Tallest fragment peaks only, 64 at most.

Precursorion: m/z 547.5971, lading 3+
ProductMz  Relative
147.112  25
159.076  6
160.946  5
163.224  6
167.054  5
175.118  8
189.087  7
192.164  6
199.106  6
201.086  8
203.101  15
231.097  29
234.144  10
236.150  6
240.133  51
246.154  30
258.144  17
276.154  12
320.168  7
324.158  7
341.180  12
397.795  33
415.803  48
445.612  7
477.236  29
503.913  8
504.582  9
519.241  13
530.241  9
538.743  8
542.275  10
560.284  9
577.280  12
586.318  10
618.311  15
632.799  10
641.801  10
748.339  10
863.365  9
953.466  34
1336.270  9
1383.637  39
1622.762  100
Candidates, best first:
* EKTEAEPTHVNEEK (0.99)
PTMs: none; Precursor error: +0.3 ppm; Explained intensity: 48%; Neutral mass: 1639.769 Da; Residues the ladder does not order: A5-E6, P7-H9
Assigned peaks: 147.112 (y1) | 199.106 (internal-PT) | 201.086 (internal-EA) | 203.101 (y3++) | 231.097 (internal-TE) | 240.133 (b2-H2O) | 258.144 (b2) | 276.154 (y2) | 341.180 (b3-H2O) | 477.236 (y8++) | 504.582 (y13+++) | 519.241 (y4) | 577.280 (y10++) | 618.311 (y5) | 632.799 (y11-H2O++) | 641.801 (y11++) | 953.466 (y8) | 1383.637 (y12)

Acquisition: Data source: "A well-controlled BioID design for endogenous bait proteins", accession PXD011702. The sample was sourced from Homo sapiens. Conditions of this sample: strain: HCT116; material: cells; treatment: doxorubicin and biotin; dose: doxorubicin 1 µM; biotin 50 µM; time: 24 h; medium: McCoy's 5A with dialyzed FBS; extract: streptavidin enrichment of biotinylated proteins. Proteolysis: trypsin. Data acquired on Q Exactive. Processing: isotope clusters collapsed and converted to charge 1; other peaks left as measured.